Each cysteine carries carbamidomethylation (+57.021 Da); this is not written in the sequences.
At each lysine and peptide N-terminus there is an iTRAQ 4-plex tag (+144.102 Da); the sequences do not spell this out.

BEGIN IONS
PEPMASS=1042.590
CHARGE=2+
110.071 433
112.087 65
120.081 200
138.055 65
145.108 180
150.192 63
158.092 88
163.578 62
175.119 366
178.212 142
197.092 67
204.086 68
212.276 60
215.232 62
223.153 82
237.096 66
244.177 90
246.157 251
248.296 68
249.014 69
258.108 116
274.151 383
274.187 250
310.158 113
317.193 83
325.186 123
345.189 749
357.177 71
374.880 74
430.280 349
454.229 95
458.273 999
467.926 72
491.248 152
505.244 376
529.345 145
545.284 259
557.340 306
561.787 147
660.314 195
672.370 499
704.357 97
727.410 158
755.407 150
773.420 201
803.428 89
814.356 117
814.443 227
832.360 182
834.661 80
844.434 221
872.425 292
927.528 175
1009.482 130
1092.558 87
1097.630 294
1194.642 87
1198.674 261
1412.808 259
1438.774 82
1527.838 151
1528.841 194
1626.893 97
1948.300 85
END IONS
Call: EALVDTLTGILSPVQEVR (very high)
Mods: only the fixed ones
Molecular formula: C89[13C]3H158N23[15N]O30
Calculated mass: 2083.1647 Da
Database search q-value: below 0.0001
Taxon: Mus musculus
Measured neutral mass: 2083.165 Da
Stretches of unproven order: G9-I10, P13-E16
Peak labels: 112.087 is R-17 immonium | 145.108 is intact tag | 158.092 is y1-17 | 175.119 is y1 | 246.157 is a1 | 258.108 is internal-QE | 274.151 is b1 | 274.187 is y2 | 317.193 is a2 | 325.186 is internal-PVQ | 345.189 is b2 | 357.177 is internal-VQE | 430.280 is a3 | 454.229 is internal-PVQE | 458.273 is b3 | 529.345 is a4 | 557.340 is b4 | 672.370 is b5 | 727.410 is y6 | 755.407 is b6-18 | 773.420 is b6 | 814.443 is y7 | 927.528 is y8 | 1097.630 is y10 | 1198.674 is y11 | 1412.808 is y13 | 1527.838 is y14 | 1528.841 is y14 isotope | 1626.893 is y15

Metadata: The sample under study is from Mus musculus. Sample conditions: material: sperm; itraq mix: Cmtm4 knockout and wild type. Digestion of the proteins employed trypsin. The instrument used was Q Exactive.